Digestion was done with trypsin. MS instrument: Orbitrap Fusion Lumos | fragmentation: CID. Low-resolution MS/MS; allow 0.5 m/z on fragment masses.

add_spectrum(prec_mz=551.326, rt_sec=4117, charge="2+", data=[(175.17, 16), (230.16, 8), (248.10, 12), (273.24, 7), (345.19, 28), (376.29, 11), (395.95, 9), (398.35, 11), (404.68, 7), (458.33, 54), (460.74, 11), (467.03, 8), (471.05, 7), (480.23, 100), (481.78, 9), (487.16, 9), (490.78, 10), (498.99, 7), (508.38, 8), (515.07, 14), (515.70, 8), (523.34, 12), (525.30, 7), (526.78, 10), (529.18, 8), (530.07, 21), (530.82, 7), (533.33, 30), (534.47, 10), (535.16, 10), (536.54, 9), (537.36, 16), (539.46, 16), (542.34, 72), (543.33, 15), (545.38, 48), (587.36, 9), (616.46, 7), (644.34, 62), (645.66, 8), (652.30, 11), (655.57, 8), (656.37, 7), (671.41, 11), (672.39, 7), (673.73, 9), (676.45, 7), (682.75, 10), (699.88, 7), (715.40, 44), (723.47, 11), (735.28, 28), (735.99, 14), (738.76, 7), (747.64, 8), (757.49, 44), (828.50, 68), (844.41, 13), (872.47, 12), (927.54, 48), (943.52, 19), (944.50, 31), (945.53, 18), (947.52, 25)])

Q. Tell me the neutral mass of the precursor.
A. Result 1100.637 Da; calc: (m/z − 1.00728) × 2.

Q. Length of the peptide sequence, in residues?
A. It has 8 residues.

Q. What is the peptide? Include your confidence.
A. (tmt)-DGIEALVR, 99%

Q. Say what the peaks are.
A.
- y1, 175.17
- b1, 345.19
- y4, 458.33
- precursor-H2O++, 542.34
- y5, 587.36
- a4, 616.46
- b4, 644.34
- b5, 715.40
- y7, 757.49
- b6, 828.50
- b7, 927.54

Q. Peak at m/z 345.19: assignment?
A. The ion b1 gives the peak at m/z 345.19; it corresponds to the first residue (D), charge 1+.